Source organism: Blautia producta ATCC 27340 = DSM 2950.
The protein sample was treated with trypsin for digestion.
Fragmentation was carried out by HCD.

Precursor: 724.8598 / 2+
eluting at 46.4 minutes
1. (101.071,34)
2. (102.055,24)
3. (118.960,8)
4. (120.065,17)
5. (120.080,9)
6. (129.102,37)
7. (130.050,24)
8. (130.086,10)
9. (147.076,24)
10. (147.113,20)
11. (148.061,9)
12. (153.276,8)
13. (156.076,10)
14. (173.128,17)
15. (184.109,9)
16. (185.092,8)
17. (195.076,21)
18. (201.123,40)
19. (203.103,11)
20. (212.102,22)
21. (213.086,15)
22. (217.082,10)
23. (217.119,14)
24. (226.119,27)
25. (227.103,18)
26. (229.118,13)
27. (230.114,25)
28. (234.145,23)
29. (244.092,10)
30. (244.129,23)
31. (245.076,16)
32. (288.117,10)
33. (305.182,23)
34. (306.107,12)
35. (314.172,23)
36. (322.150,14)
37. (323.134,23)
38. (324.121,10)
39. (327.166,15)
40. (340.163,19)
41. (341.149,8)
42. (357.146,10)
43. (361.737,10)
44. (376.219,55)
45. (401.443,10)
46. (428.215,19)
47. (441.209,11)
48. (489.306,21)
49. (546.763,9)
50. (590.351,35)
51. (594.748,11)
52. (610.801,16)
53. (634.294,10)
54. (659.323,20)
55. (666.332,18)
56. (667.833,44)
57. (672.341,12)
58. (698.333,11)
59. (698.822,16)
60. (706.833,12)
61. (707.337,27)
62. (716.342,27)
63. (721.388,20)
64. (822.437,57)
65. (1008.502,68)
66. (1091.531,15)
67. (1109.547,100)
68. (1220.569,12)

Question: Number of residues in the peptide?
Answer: It contains 14 residues.

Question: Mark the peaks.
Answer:
147.113 → y1 +K
234.145 → y2 +S
305.182 → y3 +A
376.219 → y4 +A
489.306 → y5 +I
590.351 → y6 +T
721.388 → y7 +M
822.437 → y8 +T
1008.502 → y10 +GE
1109.547 → y11 +T
667.833 → y13²⁺ +PQ
212.102 → b2 +NP
340.163 → b3 +Q
441.209 → b4 +T
129.102 → y1-H2O
130.086 → y1-NH3
217.119 → y2-NH3
1091.531 → y11-H2O
546.763 → y11-NH3²⁺
1220.569 → y12-NH3
610.801 → y12-NH3²⁺
659.323 → y13-NH3²⁺
195.076 → b2-NH3
322.150 → b3-H2O
323.134 → b3-NH3
184.109 → a2
716.342 → precursor-NH3²⁺
226.119 → int. PQ
230.114 → int. QT
288.117 → int. TGE
327.166 → int. PQT
101.071 → immonium Q
102.055 → immonium E

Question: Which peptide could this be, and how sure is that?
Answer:
1. NPQTGETMTIAASK, 99%